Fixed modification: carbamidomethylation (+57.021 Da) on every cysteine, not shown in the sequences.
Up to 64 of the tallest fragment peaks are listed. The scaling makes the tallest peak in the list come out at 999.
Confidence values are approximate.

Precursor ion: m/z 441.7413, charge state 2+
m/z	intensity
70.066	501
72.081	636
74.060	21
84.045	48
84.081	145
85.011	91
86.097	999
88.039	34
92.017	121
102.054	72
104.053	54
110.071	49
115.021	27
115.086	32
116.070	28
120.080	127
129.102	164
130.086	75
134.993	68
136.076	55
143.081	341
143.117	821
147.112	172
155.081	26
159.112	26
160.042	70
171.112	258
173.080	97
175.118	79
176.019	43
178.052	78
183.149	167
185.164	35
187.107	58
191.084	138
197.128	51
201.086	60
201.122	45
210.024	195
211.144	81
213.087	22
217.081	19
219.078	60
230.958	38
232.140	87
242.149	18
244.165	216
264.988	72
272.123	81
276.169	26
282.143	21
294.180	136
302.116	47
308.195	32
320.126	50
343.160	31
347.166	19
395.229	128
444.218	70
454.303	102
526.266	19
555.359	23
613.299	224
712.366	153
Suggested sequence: GLVSMTFK, probability 99%
Calculated mass: 881.4681 Da
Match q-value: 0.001
Organism: Homo sapiens
Observed mass: 881.468 Da
Peptide ends: one end was not made by the enzyme
Peak assignments:
72.081: V immonium
74.060: T immonium
84.081: K-NH3 immonium
86.097: L/I immonium
104.053: M immonium
120.080: F immonium
129.102: y1-H2O
130.086: y1-NH3
143.117: a2
147.112: y1
159.112: internal VS-CO
171.112: b2
187.107: internal VS
191.084: internal SM-CO
219.078: internal SM
276.169: y2-H2O
294.180: y2
302.116: internal SMT-H2O
320.126: internal SMT
395.229: y3
526.266: y4
613.299: y5
712.366: y6

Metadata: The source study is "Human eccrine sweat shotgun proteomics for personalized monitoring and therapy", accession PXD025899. The origin of the sample is Homo sapiens. For digestion, trypsin was used. What were the spectra measured on? Q Exactive Plus. Processing: isotope clusters collapsed and converted to charge 1; other peaks left as measured.